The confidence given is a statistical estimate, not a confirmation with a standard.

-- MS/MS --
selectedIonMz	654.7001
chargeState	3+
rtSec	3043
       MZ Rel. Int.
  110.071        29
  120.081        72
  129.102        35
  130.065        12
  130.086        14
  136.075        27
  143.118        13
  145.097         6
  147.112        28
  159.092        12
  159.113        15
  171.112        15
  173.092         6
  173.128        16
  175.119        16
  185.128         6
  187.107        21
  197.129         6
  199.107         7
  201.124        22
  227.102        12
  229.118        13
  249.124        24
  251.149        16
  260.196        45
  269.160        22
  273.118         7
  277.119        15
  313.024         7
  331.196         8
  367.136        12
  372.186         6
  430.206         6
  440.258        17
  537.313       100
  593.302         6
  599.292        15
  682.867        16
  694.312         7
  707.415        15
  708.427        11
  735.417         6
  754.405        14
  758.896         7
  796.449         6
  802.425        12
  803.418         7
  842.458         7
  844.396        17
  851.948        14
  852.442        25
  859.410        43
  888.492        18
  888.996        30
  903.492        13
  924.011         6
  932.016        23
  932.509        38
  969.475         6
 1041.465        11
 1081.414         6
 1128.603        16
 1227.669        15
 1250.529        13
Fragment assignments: 147.112: y1; 260.196: y2; 754.405: y6; 1128.603: y10; 1227.669: y11; 682.867: y12²⁺; 888.492: y16²⁺; 932.016: y17²⁺; 187.107: b2; 372.186: b4; 735.417: b7; 851.948: b16²⁺; 129.102: y1-H2O; 130.086: y1-NH3; 159.113: a2; 707.415: a7; 273.118: int SGQ; 110.071: Imm-H; 120.081: Imm-F; 852.442: b16²⁺ isotope; 888.996: y16²⁺ isotope
Assignment: VSGQILHVGGLFHLEDIK
Chance of being right: 99%
Chemical formula: C90H144N24O25 | Share of listed intensity explained: 42% | Source protein: FRAS1-related extracellular matrix protein 2 (FREM2, Q5SZK8) | Residues: 879-896 | Species: Homo sapiens

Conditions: Origin (species): Homo sapiens. Proteolysis was carried out with trypsin. The experiment used HCD for fragmentation.